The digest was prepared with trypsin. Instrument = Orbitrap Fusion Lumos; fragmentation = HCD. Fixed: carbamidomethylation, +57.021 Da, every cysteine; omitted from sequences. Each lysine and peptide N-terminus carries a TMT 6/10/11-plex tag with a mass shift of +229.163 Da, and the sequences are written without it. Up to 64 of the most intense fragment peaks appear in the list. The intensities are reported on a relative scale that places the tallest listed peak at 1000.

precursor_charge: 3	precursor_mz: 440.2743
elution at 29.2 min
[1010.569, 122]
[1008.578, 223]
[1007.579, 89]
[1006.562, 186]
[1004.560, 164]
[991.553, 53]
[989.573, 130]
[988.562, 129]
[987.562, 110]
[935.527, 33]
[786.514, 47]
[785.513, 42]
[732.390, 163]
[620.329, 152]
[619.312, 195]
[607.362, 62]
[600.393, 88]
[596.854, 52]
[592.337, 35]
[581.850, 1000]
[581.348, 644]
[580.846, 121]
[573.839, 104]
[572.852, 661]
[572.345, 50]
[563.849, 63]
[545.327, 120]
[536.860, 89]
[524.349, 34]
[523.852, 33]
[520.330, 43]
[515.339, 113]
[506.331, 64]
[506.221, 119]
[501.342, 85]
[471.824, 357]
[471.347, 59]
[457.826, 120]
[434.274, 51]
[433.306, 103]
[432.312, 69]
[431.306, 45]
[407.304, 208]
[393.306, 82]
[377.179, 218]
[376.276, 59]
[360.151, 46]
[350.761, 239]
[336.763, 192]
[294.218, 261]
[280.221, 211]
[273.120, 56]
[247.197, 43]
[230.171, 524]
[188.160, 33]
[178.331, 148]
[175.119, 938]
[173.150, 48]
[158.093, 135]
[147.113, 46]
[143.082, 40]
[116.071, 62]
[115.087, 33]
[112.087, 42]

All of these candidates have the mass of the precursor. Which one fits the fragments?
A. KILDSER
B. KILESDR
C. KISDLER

B fits best.

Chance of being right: 0.99
Peak assignments: y1 at 175.12; y3 at 377.18; y4 at 506.22; y5 at 619.31; y6 at 732.39; b1^2 at 294.22; b2^2 at 350.76; b3^2 at 407.30; b4^2 at 471.82; b5^2 at 515.34; b6^2 at 572.85; y1-NH3 at 158.09; y2-NH3 at 273.12; y3-NH3 at 360.15; b5-H2O^2 at 506.33; b6-H2O^2 at 563.85; precursor-H2O^3 at 434.27; imm(R-NH3) at 112.09; cleaved tag at 230.17